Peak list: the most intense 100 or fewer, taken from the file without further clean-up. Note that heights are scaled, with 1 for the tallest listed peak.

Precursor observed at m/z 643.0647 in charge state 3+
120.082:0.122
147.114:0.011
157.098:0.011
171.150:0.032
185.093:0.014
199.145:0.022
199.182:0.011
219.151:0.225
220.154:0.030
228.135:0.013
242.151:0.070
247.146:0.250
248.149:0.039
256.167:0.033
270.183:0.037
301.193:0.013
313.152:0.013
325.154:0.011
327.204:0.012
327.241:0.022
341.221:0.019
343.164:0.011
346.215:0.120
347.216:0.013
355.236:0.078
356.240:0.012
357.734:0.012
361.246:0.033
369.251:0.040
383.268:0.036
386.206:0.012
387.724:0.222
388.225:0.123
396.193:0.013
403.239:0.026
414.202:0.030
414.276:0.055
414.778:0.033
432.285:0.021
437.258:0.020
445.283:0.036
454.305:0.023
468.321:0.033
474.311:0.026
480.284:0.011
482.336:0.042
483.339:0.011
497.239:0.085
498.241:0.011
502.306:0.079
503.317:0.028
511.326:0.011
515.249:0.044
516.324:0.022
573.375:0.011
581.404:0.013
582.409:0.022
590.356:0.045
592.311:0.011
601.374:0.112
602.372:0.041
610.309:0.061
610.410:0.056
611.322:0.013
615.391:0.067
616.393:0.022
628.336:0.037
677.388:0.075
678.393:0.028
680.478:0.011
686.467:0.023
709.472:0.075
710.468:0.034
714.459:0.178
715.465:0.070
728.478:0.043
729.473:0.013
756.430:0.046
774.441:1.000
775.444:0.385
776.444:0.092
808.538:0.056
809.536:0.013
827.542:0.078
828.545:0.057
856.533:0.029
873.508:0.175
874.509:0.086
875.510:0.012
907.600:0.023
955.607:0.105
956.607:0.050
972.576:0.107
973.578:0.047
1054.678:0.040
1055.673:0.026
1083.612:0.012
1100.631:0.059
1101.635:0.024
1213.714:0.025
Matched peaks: immonium F 120.082; y1 147.114; int VG 157.098; int VV-CO 171.150; int PS 185.093; int VV 199.145; a2 219.151; a2 iso1 220.154; int QV 228.135; int LQ 242.151; b2 247.146; b2 iso1 248.149; int VVG 256.167; int GVL 270.183; int QVV 327.204; int LQV 341.221; int PSSA 343.164; b3 346.215; b3 iso1 347.216; int LLQ 355.236; int LLQ iso1 356.240; y3 361.246; int VGVL 369.251; int GVLL 383.268; y8++ 387.724; y8++ iso1 388.225; int PSSAA 414.202; y4-H2O 414.276; y4 432.285; y9++ 437.258; b4 445.283; int VLLQ 454.305; a5 474.311; b5 502.306; y5 503.317; int PSSAAT 515.249; a6 573.375; y6 590.356; b6 601.374; b6 iso1 602.372; y7 677.388; y7 iso1 678.393; a7 686.467; b7 714.459; b7 iso1 715.465; y8-H2O 756.430; y8 774.441; y8 iso1 775.444; y8 iso2 776.444; b8 827.542; b8 iso1 828.545; y9 873.508; y9 iso1 874.509; y9 iso2 875.510; b9 955.607; b9 iso1 956.607; y10 972.576; y10 iso1 973.578; b10 1054.678; b10 iso1 1055.673; y11-NH3 1083.612; y11 1100.631; y11 iso1 1101.635; y12 1213.714
Possible peptides:
1. FVVVGVLLQVVPSSAATIK: 99%
Mods: none
Calculated mass: 1926.1554 Da
Precursor mass error: +8.8 ppm
Intensity explained: 83%
Protein: Tumor necrosis factor receptor superfamily member 10A (TNFRSF10A, O00220)

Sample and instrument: Derived from Homo sapiens. Proteins were digested with trypsin. Fragmentation method: HCD.